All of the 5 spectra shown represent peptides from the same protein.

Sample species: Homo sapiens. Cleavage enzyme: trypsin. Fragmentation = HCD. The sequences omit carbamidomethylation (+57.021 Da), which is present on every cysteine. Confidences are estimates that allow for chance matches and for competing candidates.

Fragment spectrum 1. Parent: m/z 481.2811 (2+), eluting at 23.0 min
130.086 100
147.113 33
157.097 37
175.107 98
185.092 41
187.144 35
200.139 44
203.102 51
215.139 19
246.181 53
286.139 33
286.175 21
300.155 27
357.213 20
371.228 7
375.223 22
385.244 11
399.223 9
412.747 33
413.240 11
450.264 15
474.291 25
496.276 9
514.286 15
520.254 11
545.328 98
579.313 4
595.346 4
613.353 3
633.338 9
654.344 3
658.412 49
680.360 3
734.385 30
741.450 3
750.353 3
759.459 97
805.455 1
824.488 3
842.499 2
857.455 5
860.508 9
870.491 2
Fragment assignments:
mz,ion
147.113,y_1
246.181,y_2
375.223,y_3
474.291,y_4
545.328,y_5
658.412,y_6
759.459,y_7
860.508,y_8
203.102,b_2
130.086,y_1-NH3
357.213,y_3-H2O
741.450,y_7-H2O
371.228,y_7-H2O²⁺
842.499,y_8-H2O
185.092,b_2-H2O
286.139,b_3-H2O
399.223,b_4-H2O
175.107,a_2
187.144,int(TI-CO)
215.139,int(TI)
286.175,int(TIA)
300.155,int(AVE)
385.244,int(TIAV)
413.240,int(IAVE)
ID: TTTIAVEVK
Certainty: 99%
Other candidates: none found

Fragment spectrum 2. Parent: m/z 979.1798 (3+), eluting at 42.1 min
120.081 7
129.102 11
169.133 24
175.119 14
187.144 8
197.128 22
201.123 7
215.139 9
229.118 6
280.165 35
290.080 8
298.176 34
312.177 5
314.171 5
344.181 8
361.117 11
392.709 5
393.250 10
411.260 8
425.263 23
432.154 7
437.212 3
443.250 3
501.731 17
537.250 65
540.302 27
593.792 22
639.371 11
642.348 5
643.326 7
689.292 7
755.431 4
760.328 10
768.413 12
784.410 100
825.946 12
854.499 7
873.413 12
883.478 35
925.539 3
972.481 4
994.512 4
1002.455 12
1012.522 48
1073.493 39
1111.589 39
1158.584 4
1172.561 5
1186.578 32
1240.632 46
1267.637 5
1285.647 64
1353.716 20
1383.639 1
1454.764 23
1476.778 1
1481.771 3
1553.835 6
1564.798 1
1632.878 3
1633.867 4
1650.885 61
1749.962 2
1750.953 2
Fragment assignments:
mz,ion
175.119,y_1
312.177,y_2
425.263,y_3
344.181,y_5²⁺
784.410,y_6
392.709,y_6²⁺
883.478,y_7
1012.522,y_8
1111.589,y_9
1240.632,y_10
1353.716,y_11
1454.764,y_12
1553.835,y_13
1650.885,y_14
825.946,y_14²⁺
1749.962,y_15
290.080,b_2
361.117,b_3
432.154,b_4
689.292,b_6
760.328,b_7
873.413,b_8
437.212,b_8²⁺
1002.455,b_9
501.731,b_9²⁺
1073.493,b_10
537.250,b_10²⁺
1186.578,b_11
593.792,b_11²⁺
1285.647,b_12
643.326,b_12²⁺
1481.771,b_14
994.512,y_8-H2O
768.413,y_13-H2O²⁺
1632.878,y_14-H2O
1633.867,y_14-NH3
1267.637,b_12-H2O
1564.798,b_15-H2O
1158.584,a_11
169.133,int(VP-CO)
187.144,int(TI-CO)
197.128,int(VP)
201.123,int(VT)
215.139,int(TI)
229.118,int(EV)
280.165,int(PVT-H2O)
298.176,int(PVT)
314.171,int(EAL)
411.260,int(PVTI)
443.250,int(VTIE)
540.302,int(PVTIE)
639.371,int(PVTIEV)
120.081,F immonium
1750.953,y_15+i
ID: CEAAKEALEALVPVTIEVEVPFDLHR
Certainty: 99%
Other candidates: none found

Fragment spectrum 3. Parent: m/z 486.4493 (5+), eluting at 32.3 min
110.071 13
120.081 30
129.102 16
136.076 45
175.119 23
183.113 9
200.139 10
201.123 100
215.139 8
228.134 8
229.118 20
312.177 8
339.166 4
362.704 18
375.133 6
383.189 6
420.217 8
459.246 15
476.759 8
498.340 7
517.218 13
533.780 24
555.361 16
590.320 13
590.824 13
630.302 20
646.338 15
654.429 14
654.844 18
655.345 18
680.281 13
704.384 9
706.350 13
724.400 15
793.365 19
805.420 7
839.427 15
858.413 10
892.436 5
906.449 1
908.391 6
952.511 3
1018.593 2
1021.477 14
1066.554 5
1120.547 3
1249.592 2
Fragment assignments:
mz,ion
175.119,y_1
312.177,y_2
459.246,y_3
724.400,y_5
362.704,y_5²⁺
839.427,y_6
420.217,y_6²⁺
952.511,y_7
476.759,y_7²⁺
1066.554,y_8
533.780,y_8²⁺
590.320,y_9²⁺
654.844,y_10²⁺
704.384,y_11²⁺
229.118,b_2
858.413,b_7
1021.477,b_8
1120.547,b_9
1249.592,b_10
706.350,b_17³⁺
201.123,a_2
200.139,int(IN-CO)
228.134,int(IN)
517.218,int(NRMD)
110.071,H immonium
120.081,F immonium
136.076,Y immonium
590.824,y_9²⁺+i
655.345,y_10²⁺+i
ID: DLINRMDYVEINIDHKFHR
Certainty: 99%
Other candidates: none found

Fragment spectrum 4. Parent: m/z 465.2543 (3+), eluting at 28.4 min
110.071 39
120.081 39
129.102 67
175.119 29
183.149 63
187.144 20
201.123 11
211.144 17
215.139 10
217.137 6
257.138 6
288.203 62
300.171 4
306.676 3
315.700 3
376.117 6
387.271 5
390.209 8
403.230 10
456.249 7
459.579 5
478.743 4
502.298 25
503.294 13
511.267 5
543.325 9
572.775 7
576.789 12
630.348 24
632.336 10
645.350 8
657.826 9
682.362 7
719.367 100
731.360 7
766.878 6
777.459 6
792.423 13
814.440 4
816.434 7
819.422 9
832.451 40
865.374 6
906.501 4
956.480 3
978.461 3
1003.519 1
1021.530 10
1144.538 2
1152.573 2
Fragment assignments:
mz,ion
175.119,y_1
288.203,y_2
403.230,y_3
502.298,y_4
315.700,y_5²⁺
777.459,y_6
906.501,y_7
1021.530,y_8
511.267,y_8²⁺
1152.573,y_9
576.789,y_9²⁺
1003.519,y_8-H2O
459.579,precursor-NH3³⁺
376.117,int(MDE)
120.081,F immonium
ID: KIMDEFKVDIR
Certainty: 99%
Other candidates: none found

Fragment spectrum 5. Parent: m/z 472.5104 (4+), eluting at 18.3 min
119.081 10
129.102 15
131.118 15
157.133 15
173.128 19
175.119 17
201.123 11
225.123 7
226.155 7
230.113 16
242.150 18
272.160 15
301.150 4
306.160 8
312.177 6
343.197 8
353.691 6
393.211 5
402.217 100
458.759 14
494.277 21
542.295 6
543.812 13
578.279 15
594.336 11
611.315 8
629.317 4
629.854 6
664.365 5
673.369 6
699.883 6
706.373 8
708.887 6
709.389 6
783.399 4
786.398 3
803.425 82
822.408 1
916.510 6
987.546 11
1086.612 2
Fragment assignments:
mz,ion
175.119,y_1
312.177,y_2
225.123,y_3²⁺
578.279,y_4
706.373,y_5
353.691,y_5²⁺
803.425,y_6
402.217,y_6²⁺
916.510,y_7
458.759,y_7²⁺
987.546,y_8
494.277,y_8²⁺
1086.612,y_9
543.812,y_9²⁺
594.336,y_10²⁺
629.854,y_11²⁺
673.369,y_12²⁺
708.887,y_13²⁺
242.150,b_2
343.197,b_3
542.295,b_5
786.398,y_6-NH3
393.211,y_6-H2O²⁺
664.365,y_12-H2O²⁺
699.883,y_13-H2O²⁺
611.315,b_6-H2O
783.399,b_8-H2O
173.128,int(TV-CO)
201.123,int(TV)
226.155,int(PK)
230.113,int(QT)
272.160,int(ATV)
301.150,int(TQA)
629.317,int(PKEHH)
709.389,y_13²⁺+i
ID: LQTQASATVAIPKEHHR
Certainty: 99%
Other candidates: none found

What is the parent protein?
Vigilin (HDLBP, Q00341).

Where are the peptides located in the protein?
LQTQASATVAIPKEHHR (147-163), TTTIAVEVK (295-303), DLINRMDYVEINIDHKFHR (430-448), CEAAKEALEALVPVTIEVEVPFDLHR (960-985), KIMDEFKVDIR (1152-1162).

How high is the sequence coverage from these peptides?
The protein has 1268 residues and they cover 82 of them (6%).